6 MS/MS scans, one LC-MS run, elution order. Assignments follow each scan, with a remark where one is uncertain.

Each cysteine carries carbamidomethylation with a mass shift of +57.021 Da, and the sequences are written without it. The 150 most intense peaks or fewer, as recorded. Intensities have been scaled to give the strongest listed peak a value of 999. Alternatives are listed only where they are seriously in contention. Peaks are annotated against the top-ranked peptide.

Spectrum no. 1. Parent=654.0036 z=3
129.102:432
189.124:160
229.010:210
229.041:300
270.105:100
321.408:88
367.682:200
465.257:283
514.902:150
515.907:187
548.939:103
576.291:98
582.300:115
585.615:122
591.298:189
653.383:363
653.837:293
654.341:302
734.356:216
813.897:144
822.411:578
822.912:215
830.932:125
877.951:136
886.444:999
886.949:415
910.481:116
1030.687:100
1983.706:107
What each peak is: 886.444 is b17(2+); 822.411 is b16(2+); 886.949 is b17(2+) M+1; 465.257 is b5; 734.356 is b8; 822.912 is b16(2+) M+1; 367.682 is b8(2+); 189.124 is y2; 813.897 is b16-NH3(2+)
Interpretation: KAAGHPGDPESQQRLAQVA
Confidence: tentative

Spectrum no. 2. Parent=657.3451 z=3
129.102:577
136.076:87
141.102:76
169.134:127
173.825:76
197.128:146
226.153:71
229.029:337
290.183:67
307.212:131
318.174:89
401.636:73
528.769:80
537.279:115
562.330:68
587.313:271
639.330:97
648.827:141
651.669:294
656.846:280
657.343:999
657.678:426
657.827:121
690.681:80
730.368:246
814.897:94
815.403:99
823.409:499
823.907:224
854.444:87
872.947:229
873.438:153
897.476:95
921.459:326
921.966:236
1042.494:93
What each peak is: 657.343 is parent(3+); 129.102 is y1-H2O; 823.409 is y16(2+); 657.678 is parent(3+) M+1; 921.459 is y18(2+); 651.669 is parent-NH3(3+); 587.313 is y6; 730.368 is y15(2+); 921.966 is y18(2+) M+1; 872.947 is y17(2+); 823.907 is y16(2+) M+1; 197.128 is PV internal; 648.827 is y14(2+); 307.212 is b3-H2O; 169.134 is PV-CO internal; 537.279 is b9(2+); 815.403 is y16-NH3(2+) M+1; 897.476 is y10; 814.897 is y16-NH3(2+); 318.174 is y3; 136.076 is immonium Y; 528.769 is b9-NH3(2+); 226.153 is b2
Interpretation: KPVWYAGRDPAAAPATGNK
Confidence: fairly confident
PTMs: none; Mass error: -1.8 ppm; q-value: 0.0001

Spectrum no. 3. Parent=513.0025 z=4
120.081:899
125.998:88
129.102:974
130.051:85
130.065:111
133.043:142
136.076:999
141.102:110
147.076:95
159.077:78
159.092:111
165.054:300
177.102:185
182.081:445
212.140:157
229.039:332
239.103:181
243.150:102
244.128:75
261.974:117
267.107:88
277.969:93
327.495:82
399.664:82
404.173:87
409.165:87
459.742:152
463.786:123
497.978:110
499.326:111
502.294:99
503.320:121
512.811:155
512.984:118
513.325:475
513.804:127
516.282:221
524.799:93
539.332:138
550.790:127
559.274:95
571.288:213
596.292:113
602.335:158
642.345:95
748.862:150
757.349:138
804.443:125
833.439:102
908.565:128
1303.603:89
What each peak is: 136.076 is immonium Y; 120.081 is immonium F; 182.081 is y1; 516.282 is b9(2+); 571.288 is y5; 239.103 is y2; 212.140 is b2-H2O; 459.742 is b8(2+); 133.043 is immonium C(cam); 757.349 is y7; 596.292 is b10(2+)
Interpretation: KTAENFRALCTGEKGFGY
Confidence: fairly confident
PTMs: only the fixed ones; Mass error: +1.1 ppm; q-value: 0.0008

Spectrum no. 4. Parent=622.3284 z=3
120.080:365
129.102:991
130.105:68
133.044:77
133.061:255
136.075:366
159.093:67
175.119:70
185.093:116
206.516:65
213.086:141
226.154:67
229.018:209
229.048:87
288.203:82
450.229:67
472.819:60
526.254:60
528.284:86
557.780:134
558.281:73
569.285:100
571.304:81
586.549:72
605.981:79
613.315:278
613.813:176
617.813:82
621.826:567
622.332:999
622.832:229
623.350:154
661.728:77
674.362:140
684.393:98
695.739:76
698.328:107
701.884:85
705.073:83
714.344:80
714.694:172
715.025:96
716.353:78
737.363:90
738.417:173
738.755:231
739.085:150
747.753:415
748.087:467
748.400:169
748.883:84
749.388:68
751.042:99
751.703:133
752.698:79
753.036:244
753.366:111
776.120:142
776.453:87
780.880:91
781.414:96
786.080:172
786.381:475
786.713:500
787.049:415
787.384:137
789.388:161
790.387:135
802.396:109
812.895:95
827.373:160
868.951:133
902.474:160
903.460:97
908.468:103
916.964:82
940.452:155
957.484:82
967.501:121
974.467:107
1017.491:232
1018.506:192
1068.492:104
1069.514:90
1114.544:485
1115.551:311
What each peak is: 622.332 is parent(3+); 827.373 is y6; 940.452 is y7; 868.951 is y14(2+); 698.328 is y5; 1068.492 is y8; 569.285 is y4; 684.393 is b6; 571.304 is b5; 526.254 is y8-NH3(2+)
Interpretation: KLEAELLQIEERHQE
Confidence: fairly confident
PTMs: none; Mass error: -3.0 ppm; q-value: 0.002

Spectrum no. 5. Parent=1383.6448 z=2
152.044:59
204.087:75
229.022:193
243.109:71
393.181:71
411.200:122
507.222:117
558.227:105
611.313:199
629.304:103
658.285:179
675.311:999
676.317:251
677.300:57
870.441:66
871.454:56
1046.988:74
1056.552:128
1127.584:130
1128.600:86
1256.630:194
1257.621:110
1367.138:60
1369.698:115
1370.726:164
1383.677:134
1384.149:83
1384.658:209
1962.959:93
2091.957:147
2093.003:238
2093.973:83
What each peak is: 675.311 is y6; 676.317 is y6 M+1; 611.313 is y6-CH4SO; 1256.630 is b11; 658.285 is y6-NH3; 2091.957 is b18; 1127.584 is b10; 1056.552 is b9; 411.200 is PANQ internal; 507.222 is y4; 1369.698 is b12; 558.227 is YHEQ internal; 629.304 is b5; 1962.959 is b17; 393.181 is y3; 243.109 is NQ internal; 870.441 is b7
Interpretation: KAYHEQLSVAEITNACFEPANQM[Oxidation]V
Confidence: fairly confident
PTMs: oxidation on M23; Mass error: -1.4 ppm; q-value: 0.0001

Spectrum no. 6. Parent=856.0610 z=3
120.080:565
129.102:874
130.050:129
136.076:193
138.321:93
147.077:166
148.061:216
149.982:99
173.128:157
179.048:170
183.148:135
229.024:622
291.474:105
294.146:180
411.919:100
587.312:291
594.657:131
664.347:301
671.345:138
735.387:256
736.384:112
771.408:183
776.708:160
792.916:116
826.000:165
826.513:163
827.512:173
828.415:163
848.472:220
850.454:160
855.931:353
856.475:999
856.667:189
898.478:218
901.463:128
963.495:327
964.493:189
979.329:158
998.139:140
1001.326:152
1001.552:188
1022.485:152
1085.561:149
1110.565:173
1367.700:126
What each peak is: 120.080 is immonium F; 963.495 is b8; 664.347 is b5; 735.387 is b6; 848.472 is b7; 148.061 is y1; 136.076 is immonium Y; 964.493 is b8 M+1; 1110.565 is b9; 130.050 is y1-H2O; 736.384 is b6 M+1
Interpretation: KLCYVALDFEQEM[Oxidation]ATAASSSSLE
Confidence: fairly confident
PTMs: oxidation on M13; Mass error: -0.1 ppm; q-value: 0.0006

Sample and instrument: The sample comes from Homo sapiens. Sample details: material: frontal cortex; clinical group: Alzheimer's disease. Cleaved with Lys-N. Spectra from Orbitrap Eclipse, fragmentation method HCD.